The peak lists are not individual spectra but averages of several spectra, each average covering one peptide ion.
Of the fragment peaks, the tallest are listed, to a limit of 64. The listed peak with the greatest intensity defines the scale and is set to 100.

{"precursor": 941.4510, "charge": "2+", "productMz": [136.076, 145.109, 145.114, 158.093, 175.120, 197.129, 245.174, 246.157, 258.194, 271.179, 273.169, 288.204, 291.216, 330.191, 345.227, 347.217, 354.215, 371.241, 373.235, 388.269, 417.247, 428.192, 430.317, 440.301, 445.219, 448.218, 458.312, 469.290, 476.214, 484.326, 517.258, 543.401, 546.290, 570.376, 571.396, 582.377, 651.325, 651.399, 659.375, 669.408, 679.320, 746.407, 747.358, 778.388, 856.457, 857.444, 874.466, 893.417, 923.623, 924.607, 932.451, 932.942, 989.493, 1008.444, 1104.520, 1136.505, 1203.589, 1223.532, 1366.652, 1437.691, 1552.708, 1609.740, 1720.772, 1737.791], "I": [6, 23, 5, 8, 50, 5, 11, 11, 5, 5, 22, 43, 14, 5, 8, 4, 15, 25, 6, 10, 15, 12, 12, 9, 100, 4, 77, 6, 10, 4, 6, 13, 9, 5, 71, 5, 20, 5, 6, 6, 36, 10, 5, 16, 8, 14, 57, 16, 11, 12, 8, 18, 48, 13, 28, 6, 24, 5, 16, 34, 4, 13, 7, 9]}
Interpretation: [iTRAQ4plex]-QGDAYVDDQSIEEIR
Match probability: 99%
Calculated monoisotopic mass: 1880.8874 Da; Intensity explained: 65%; Backbone bonds with an ion: 14 of 14
Identified fragments:
b3: 445.219
y7: 874.466
y1: 175.120
y8: 989.493
y2: 288.204
b5: 679.320
y12: 1437.691
y9: 1104.520
y10: 1203.589
tag ion: 145.109
b1: 273.169
a5: 651.325
p-NH3²⁺: 932.942
b6: 778.388
y11: 1366.652
b7: 893.417
y3: 417.247
y7-NH3: 857.444
y14: 1609.740
b8: 1008.444
b3-NH3: 428.192
a1: 245.174
y6: 746.407
y4: 546.290
y7-H2O: 856.457
y1-NH3: 158.093
p-H2O²⁺: 932.451
y5: 659.375
Imm-Y: 136.076
b9: 1136.505
y2-NH3: 271.179
b10: 1223.532
b2: 330.191
y13: 1552.708

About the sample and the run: organism=Plasmodium falciparum. Peptide fragmentation: HCD.